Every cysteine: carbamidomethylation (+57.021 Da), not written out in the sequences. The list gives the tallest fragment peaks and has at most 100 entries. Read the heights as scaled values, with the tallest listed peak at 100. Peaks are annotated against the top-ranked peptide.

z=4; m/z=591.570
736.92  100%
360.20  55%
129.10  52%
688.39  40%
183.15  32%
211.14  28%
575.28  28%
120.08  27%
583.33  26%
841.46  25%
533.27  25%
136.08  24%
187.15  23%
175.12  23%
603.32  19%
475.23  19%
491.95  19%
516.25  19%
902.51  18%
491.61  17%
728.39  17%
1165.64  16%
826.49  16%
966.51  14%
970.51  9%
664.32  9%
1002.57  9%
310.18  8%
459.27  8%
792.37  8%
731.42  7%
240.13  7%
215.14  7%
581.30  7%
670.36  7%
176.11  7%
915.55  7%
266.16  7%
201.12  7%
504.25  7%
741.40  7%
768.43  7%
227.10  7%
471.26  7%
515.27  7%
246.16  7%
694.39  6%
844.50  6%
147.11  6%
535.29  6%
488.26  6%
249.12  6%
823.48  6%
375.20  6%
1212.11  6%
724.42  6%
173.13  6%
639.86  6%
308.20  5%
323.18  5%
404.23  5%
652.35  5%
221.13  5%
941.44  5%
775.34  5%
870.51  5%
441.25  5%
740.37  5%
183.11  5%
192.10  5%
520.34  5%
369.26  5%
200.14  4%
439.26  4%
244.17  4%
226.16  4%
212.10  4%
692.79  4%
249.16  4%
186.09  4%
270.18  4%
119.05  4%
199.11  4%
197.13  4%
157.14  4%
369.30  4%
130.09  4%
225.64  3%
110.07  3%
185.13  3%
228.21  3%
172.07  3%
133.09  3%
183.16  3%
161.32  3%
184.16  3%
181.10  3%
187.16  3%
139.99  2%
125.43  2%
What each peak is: y_1 +R at 175.12, y_3 +GQ at 360.20, y_4 +D at 475.23, y_5 +K at 603.32, y_6 +K at 731.42, y_7 +L at 844.50, y_8 +A at 915.55, y_9 +S at 1002.57, y_10 +Y at 1165.64, y_10++ at 583.33, y_11++ +L at 639.86, y_12++ +P at 688.39, y_12+++ at 459.27, y_13++ +P at 736.92, y_13+++ at 491.61, b_2 +FT at 249.12, b_5 +GNI at 533.27, b_6 +M at 664.32, b_7 +Q at 792.37, y_7-H2O at 826.49, b_5-H2O at 515.27, b_5-NH3 at 516.25, b_7-NH3 at 775.34, a_2 at 221.13, AL-CO internal at 157.14, GN internal at 172.07, PL-CO internal at 183.15, AL internal at 185.13, VP internal at 197.13, PL internal at 211.14, PPL internal at 308.20, PPLY internal at 471.26, immonium F at 120.08, immonium Y at 136.08, y_13+++ isotope at 491.95
Call: FTGNIMQVPPLYSALKKDGQR, probability 0.99
Modified residues: none
Molecular formula: C106H171N29O30S
Share of listed intensity explained: 57%
Bond coverage: 16 of 20
Protein's organism: Homo sapiens

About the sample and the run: Organism: Homo sapiens. Protease used: trypsin. The experiment used HCD for fragmentation.